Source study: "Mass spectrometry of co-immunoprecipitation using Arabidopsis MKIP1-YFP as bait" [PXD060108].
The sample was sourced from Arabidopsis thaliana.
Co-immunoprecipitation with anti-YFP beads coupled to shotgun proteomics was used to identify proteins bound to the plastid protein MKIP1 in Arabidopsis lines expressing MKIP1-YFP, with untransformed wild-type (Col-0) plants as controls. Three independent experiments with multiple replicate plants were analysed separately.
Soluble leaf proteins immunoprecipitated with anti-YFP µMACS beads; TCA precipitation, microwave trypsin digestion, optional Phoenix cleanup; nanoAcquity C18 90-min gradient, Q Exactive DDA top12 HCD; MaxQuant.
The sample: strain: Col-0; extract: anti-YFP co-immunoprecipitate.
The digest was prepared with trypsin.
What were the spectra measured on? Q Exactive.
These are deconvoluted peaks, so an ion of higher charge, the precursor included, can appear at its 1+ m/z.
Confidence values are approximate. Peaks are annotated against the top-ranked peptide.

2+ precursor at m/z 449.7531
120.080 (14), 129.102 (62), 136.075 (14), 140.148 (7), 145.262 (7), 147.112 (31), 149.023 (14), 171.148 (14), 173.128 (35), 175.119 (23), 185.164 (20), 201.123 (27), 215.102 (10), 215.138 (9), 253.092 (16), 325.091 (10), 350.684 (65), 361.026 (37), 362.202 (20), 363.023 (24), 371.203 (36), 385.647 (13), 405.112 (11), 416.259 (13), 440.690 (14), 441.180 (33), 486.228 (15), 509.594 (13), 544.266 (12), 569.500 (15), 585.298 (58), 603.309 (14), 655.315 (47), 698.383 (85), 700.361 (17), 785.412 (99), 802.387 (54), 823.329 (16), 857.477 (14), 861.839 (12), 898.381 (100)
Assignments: 147.11 y_1, 371.20 y_3, 486.23 y_4, 585.30 y_5, 698.38 y_6, 785.41 y_7, 201.12 b_2, 129.10 y_1-H2O, 173.13 a_2
Sequence: LSLVDHSK
How sure: almost certain
PTMs: none
Precursor error: -0.4 ppm
Explained intensity: 39%
Cleavages seen: 6 of 7
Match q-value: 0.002
Measured neutral mass: 897.492 Da
Residues the ladder does not order: H6-S7